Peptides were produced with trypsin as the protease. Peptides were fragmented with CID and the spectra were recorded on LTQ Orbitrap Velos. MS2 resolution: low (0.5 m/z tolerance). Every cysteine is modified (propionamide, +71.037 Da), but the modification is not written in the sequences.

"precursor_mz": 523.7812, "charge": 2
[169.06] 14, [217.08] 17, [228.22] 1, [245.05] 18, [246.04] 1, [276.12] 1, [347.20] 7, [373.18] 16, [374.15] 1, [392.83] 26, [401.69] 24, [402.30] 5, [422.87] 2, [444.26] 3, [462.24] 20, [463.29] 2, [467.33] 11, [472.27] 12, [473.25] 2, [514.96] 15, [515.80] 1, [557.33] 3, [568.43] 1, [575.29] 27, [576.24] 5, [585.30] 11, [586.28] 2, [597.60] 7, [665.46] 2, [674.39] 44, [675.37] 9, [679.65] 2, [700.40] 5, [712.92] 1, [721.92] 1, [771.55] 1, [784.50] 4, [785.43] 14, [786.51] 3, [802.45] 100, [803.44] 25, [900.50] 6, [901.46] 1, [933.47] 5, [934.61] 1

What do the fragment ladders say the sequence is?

The 2+ precursor at m/z 523.7812 corresponds to a neutral mass of 1045.548 Da.

y series, reading in from the C-terminus, initial value water plus a proton (19.018):
y2 276.12: +257.10 = possibly A + W, or E + K/Q, or R + T
y3 347.20: +71.08 = A
y4 462.24: +115.04 = D
y5 575.29: +113.05 = L/I
y6 674.39: +99.10 = V
y7 802.45: +128.06 = K/Q
y8 933.47: +131.02 = M
Beyond the last y ion, up to the whole peptide (MH+): 113.09 = L/I

Stepping through the b ions from the N-terminus, beginning from a proton (1.007):
b2 245.05: +244.04 = possibly D + E, or F + P, or L/I + M, or M(+15.99) + P
b3 373.18: +128.13 = K/Q
b4 472.27: +99.09 = V
b5 585.30: +113.03 = L/I
b6 700.40: +115.10 = D
b8 900.50: +200.10 = possibly A + E, or L/I + S, or T + V
Interval from the last b ion to the full peptide (MH+ less H2O): 128.04 = K/Q

Across the two ladders, b 900.50 to the complement of y 276.12: 129.06 = E

The sequence assigned to this spectrum is LMQVLDAEK, and its computed mass is 1045.548 Da. The mass differences alone cannot distinguish L from I or K from Q.

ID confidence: 0.99
What each peak is: 276.12 = y2+; 347.20 = y3+; 462.24 = y4+; 575.29 = y5+; 674.39 = y6+; 802.45 = y7+; 401.69 = y7++; 933.47 = y8+; 467.33 = y8++; 245.05 = b2+; 373.18 = b3+; 472.27 = b4+; 585.30 = b5+; 700.40 = b6+; 900.50 = b8+; 784.50 = y7-H2O+; 785.43 = y7-NH3+; 392.83 = y7-H2O++; 217.08 = a2+; 514.96 = precursor-H2O++; 374.15 = b3+ isotope; 463.29 = y4+ isotope; 473.25 = b4+ isotope; 576.24 = y5+ isotope; 586.28 = b5+ isotope; 675.37 = y6+ isotope; 786.51 = y7-NH3+ isotope; 803.44 = y7+ isotope; 901.46 = b8+ isotope; 934.61 = y8+ isotope